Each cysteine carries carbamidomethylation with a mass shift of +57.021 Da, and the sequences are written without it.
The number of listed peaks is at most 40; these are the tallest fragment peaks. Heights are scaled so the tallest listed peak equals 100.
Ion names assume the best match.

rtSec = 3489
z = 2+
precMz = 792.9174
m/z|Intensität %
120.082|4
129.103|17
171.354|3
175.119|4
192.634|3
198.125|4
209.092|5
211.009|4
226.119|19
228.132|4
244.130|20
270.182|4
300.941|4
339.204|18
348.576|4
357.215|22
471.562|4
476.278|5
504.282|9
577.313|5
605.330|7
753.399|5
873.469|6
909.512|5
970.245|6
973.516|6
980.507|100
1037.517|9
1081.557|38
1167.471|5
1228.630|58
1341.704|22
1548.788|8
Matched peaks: 980.507 is y8+, 1228.630 is y10+, 1081.557 is y9+, 1341.704 is y11+, 357.215 is b3+, 244.130 is b2+, 226.119 is b2-H2O+, 339.204 is b3-H2O+, 504.282 is b4+, 605.330 is b5+, 120.082 is imm(F), 175.119 is y1+
Peptide: DKLFTPMYLMVAR
P(correct): 90%
Formula: C73H117N17O18S2
Calculated mass: 1583.8204 Da
Mass error: -0.1 ppm
Share of listed intensity explained: 73%
From protein: Sterol 24-C-methyltransferase ERG6A (FG02783.1, I1RGC4)
Protein positions: 365-377
Order not fixed by the main ion series: D1-K2, P6-A12

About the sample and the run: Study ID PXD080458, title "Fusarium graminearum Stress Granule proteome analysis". Source organism: Fusarium graminearum. The study characterises heat shock-induced stress granule-like structures in the wheat pathogen Fusarium graminearum, using purification followed by RNA-seq and proteomics. Proteins in the stress granule-enriched fraction were compared with whole-cell lysate under heat shock to find putative stress granule components, such as the mRNA export factor FgYra1. Recorded for this sample: extract: stress granule-enriched fraction. Protease: trypsin. Analysis was carried out on Q Exactive.